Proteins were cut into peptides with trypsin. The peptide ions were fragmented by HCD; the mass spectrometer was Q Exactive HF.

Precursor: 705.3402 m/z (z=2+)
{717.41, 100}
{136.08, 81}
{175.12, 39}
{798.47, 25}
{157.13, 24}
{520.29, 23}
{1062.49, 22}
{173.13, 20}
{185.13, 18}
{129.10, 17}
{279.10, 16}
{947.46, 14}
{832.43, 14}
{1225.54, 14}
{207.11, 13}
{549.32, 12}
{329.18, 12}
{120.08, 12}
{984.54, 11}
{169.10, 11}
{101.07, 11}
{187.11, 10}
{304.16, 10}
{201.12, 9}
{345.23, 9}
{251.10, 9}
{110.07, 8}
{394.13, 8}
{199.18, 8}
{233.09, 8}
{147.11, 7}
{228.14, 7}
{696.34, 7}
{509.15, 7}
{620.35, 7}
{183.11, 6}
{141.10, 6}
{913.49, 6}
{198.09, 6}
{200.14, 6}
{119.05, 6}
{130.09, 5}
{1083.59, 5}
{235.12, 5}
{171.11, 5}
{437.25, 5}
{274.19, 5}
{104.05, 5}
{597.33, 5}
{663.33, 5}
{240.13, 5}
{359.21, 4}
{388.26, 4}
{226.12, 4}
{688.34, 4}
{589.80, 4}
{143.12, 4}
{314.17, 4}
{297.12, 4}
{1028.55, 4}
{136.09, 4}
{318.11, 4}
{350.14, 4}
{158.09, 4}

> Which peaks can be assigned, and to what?
- y(7), 717.41
- imm. Y, 136.08
- y(1), 175.12
- a(2), 157.13
- y(10), 1062.49
- b(2), 185.13
- int(YD), 279.10
- y(9), 947.46
- y(8), 832.43
- y(11), 1225.54
- y(5), 549.32
- imm. F, 120.08
- int(PA), 169.10
- y(3), 345.23
- int(YD-CO), 251.10
- int(YDD), 394.13
- precursor-H2O 2+, 696.34
- int(YDDD), 509.15
- y(6), 620.35
- int(PA-CO), 141.10
- int(AV), 171.11
- y(2), 274.19
- y(7) 2+, 359.21
- int(PAG), 226.12
- int(AV-CO), 143.12
- int(AYD), 350.14
- y(1)-NH3, 158.09

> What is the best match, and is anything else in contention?
LAYDDDPAGFAVR
Probability: 99%
Also possible: n/a